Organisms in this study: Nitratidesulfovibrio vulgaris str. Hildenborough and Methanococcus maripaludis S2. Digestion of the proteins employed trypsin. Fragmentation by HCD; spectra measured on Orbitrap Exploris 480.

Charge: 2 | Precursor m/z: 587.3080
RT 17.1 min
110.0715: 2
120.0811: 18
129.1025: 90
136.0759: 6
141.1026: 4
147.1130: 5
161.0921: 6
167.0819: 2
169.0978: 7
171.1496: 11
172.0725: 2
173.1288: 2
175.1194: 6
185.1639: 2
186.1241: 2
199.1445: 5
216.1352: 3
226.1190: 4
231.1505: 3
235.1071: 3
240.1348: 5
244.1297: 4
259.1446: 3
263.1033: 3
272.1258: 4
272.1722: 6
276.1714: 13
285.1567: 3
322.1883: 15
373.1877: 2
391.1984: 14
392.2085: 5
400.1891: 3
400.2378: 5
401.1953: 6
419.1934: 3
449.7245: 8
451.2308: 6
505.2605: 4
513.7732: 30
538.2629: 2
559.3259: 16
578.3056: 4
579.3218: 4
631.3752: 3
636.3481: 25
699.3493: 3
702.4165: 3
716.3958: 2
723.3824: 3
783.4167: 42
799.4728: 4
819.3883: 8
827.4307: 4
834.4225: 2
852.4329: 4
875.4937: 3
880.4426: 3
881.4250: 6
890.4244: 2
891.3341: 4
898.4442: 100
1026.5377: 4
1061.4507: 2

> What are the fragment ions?
120.0811  immonium F
175.1194  y1
186.1241  internal GK
216.1352  internal KD-CO
235.1071  internal DF-CO
244.1297  internal KD
259.1446  b2-NH3
263.1033  internal DF
276.1714  b2
322.1883  y2
373.1877  b3-H2O
391.1984  b3
392.2085  y6^2
449.7245  y7^2
451.2308  y3
505.2605  y8-NH3^2
513.7732  y8^2
538.2629  b4
578.3056  prec-H2O^2
579.3218  y4
636.3481  y5
723.3824  b6
783.4167  y6
834.4225  b7-H2O
852.4329  b7
881.4250  y7-NH3
898.4442  y7
1026.5377  y8

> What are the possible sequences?
FKDFGKEFR (0.99)

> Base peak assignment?
The ion observed at m/z 898.4442 is y7. It represents the last 7 residues (DFGKEFR), charge 1+.

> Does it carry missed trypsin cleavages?
2 in total, after K2 and K6.